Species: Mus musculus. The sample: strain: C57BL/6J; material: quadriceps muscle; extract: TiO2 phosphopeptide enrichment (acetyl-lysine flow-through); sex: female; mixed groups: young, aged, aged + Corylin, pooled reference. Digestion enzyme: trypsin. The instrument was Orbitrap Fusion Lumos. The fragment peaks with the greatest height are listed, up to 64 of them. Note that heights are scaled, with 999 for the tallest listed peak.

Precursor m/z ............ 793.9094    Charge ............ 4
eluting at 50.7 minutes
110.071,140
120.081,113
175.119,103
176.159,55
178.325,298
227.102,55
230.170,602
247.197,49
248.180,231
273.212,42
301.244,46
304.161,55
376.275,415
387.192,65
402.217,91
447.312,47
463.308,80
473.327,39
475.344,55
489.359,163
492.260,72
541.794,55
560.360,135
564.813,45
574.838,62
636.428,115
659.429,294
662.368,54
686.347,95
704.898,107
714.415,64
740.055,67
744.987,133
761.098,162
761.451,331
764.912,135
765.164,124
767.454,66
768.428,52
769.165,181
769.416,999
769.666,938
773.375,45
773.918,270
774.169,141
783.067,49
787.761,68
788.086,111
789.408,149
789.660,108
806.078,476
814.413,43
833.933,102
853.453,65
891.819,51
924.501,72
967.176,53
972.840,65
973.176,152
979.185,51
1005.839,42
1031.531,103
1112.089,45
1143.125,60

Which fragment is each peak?
376.275 is y1; 475.344 is y2; 659.429 is y4; 402.217 is b2; 686.347 is b4; 773.375 is b5; 387.192 is b5^2+; 492.260 is b7^2+; 541.794 is b8^2+; 704.898 is b11^2+; 1031.531 is b17^2+; 740.055 is b18^3+; 783.067 is b19^3+; 564.813 is y8-H3PO4^2+; 833.933 is y13-H3PO4^2+; 769.416 is p-H3PO4^4+; 789.408 is p-H2O^4+; 789.660 is p-NH3^4+; 110.071 is immonium H; 120.081 is immonium F; 230.170 is tag ion; 769.666 is p-H3PO4^4+ 13C

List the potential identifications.
[TMT6plex]-GDFHSPIVLGRPPNTEDRES[Phospho]PSVK[TMT6plex], probability 98%